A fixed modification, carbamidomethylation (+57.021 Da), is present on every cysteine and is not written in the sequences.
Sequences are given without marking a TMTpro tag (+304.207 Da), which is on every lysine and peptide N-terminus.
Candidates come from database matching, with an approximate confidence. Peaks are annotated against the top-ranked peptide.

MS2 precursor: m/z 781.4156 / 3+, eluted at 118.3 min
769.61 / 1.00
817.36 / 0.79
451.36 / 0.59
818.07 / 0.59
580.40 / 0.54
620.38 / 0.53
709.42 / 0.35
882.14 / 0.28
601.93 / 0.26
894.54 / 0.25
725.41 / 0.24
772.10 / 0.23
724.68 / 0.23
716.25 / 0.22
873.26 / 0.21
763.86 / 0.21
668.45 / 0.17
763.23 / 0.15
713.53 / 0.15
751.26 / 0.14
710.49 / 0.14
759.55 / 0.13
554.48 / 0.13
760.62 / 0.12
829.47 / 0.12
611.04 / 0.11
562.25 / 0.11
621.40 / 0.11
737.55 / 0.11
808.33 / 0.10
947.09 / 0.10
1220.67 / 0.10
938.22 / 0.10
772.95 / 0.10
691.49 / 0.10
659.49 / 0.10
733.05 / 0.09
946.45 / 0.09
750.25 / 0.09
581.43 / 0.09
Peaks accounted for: 451.36 [y1] | 580.40 [y2] | 709.42 [y3] | 894.54 [y5] | 769.61 [y11^2] | 620.38 [b3] | 554.48 [b8^2] | 1220.67 [b9] | 611.04 [b9^2] | 668.45 [b10^2] | 817.36 [b13^2] | 882.14 [b14^2] | 946.45 [b15^2] | 601.93 [b9-18^2] | 659.49 [b10-18^2] | 581.43 [y2 13C] | 621.40 [b3 13C] | 710.49 [y3 13C]
Top hit: DSLPSSDTLDLNAEEK
Estimated confidence: 0.99
Formula: C87[13C]14H166N20[15N]4O38
Calculated monoisotopic mass: 2341.2146 Da
Error: +4.4 ppm
Explained intensity: 61%
Source protein: [F-actin]-monooxygenase MICAL3 (MICAL3, Q7RTP6)
Residues: 625-640
Neutral mass: 2341.225 Da

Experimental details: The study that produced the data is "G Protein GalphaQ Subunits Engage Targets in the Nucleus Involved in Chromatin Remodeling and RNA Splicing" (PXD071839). Taxonomy: Homo sapiens. Cleavage enzyme: trypsin. Acquisition details: instrument Orbitrap Fusion, fragmentation CID. MS2 resolution: low (0.5 m/z tolerance).